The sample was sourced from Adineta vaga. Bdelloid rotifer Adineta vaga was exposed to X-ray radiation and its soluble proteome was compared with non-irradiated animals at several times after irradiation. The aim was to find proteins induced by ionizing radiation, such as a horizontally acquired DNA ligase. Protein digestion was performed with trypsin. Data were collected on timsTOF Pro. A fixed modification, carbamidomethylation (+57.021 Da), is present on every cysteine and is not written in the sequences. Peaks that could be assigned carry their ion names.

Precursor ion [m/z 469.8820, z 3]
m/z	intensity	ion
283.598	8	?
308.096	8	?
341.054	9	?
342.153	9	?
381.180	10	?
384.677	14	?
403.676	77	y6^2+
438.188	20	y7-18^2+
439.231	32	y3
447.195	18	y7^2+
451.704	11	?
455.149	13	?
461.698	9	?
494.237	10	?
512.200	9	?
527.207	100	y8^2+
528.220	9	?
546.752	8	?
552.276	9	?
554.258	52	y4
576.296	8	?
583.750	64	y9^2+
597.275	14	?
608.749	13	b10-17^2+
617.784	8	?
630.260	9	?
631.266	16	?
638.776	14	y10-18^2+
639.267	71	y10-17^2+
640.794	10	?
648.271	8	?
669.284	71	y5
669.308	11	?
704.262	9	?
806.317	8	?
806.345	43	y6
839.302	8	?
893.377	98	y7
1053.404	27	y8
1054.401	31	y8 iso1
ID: IQICSHDDTYR [99%]
Calculated mass: 1406.6249 Da; Backbone bonds with an ion: 7 of 10; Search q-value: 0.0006; Neutral mass: 1406.624 Da; Order not shown by the fragments: I1-Q2, T9-R11